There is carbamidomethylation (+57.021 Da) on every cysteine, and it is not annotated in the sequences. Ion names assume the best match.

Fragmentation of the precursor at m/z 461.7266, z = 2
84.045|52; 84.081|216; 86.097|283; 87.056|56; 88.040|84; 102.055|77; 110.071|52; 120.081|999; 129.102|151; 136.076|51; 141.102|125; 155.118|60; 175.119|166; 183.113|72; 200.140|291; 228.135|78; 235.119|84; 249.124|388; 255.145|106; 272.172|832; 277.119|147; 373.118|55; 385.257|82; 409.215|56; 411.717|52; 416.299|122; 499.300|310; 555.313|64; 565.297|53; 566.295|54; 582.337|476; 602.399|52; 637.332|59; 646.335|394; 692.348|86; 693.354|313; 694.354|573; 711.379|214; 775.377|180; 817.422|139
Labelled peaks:
175.119 y1+ +R
272.172 y2+ +P
385.257 y3+ +I
499.300 y4+ +N
646.335 y5+ +M[Oxidation]
775.377 y6+ +E
277.119 b2+ +FE
255.145 y2-NH3+
582.337 y5-CH4SO+
711.379 y6-CH4SO+
249.124 a2+
200.140 int. NI-CO
228.135 int. NI
84.045 imm. E-H2O
86.097 imm. L/I
87.056 imm. N
102.055 imm. E
120.081 imm. F
Candidate: FEM[Oxidation]NIPR (prob. 99%)
Mods: oxidation on M3 | Explained intensity: 67% | Bonds covered: 6 of 6 | Order taken from the database: none

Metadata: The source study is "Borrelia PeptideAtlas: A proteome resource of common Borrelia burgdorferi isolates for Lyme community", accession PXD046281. Organism of origin: Borreliella burgdorferi. Conditions of this sample: run type: fraction series; strain: B31-5A4; extract: total proteome, high pH reversed-phase fractionation; fraction: fraction 2.